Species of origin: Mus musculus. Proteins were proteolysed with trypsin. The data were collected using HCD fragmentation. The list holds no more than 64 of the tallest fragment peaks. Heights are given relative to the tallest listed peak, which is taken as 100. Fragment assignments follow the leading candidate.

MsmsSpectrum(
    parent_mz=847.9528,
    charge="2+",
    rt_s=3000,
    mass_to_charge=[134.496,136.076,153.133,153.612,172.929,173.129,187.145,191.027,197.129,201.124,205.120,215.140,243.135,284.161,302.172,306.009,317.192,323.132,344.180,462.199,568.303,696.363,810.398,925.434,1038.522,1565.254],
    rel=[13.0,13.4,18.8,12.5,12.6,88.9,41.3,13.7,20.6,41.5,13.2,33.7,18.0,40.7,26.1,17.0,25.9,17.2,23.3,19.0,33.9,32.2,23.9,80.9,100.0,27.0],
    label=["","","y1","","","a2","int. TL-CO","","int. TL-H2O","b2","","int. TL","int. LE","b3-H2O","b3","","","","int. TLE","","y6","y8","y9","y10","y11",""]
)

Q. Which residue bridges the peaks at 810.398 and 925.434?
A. A gap of 115.036 fits aspartate (D), residue mass 115.027.

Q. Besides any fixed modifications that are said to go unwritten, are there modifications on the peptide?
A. Yes, a heavy SILAC label on K17.

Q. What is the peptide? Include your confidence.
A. TVTLELLDNGAGADATK(+6) - 0.99